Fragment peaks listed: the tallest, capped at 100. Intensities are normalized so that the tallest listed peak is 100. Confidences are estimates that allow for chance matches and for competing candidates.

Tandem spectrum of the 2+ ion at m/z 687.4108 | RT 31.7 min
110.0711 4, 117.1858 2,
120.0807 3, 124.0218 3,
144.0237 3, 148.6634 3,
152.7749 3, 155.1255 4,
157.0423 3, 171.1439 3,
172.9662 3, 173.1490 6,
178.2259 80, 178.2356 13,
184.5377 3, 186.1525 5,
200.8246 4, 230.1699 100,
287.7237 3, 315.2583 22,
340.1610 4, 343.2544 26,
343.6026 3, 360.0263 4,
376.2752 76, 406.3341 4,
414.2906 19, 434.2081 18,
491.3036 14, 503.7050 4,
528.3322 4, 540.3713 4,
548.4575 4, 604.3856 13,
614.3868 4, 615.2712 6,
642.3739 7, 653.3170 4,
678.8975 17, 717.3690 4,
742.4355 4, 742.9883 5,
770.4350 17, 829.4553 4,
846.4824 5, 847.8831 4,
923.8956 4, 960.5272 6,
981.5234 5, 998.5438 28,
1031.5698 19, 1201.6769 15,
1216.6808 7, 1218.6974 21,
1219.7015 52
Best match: (tmt)-LANNQLDK(tmt) (near certain)
Elemental formula: C54[13C]8H106N14[15N]2O18
Calculated monoisotopic mass: 1372.8080 Da
Explained intensity: 55%
Bonds covered: 7 of 7
Neutral mass: 1372.807 Da
Residues the ladder does not order: none
Assigned peaks: 230.1699 -> whole tag | 376.2752 -> y1 | 998.5438 -> b7 | 343.2544 -> b1 | 315.2583 -> a1 | 1031.5698 -> y7 | 414.2906 -> b2 | 678.8975 -> precursor-NH3(2+) | 770.4350 -> b5 | 491.3036 -> y2 | 604.3856 -> y3 | 642.3739 -> b4 | 960.5272 -> y6 | 846.4824 -> y5 | 981.5234 -> b7-NH3 | 528.3322 -> b3 | 829.4553 -> y5-NH3 | 742.4355 -> a5

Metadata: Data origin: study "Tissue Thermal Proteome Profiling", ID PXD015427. In terms of species, the sample is from Rattus norvegicus. The peptides come from proteins digested with trypsin. Fragmentation by HCD; spectra measured on Q Exactive.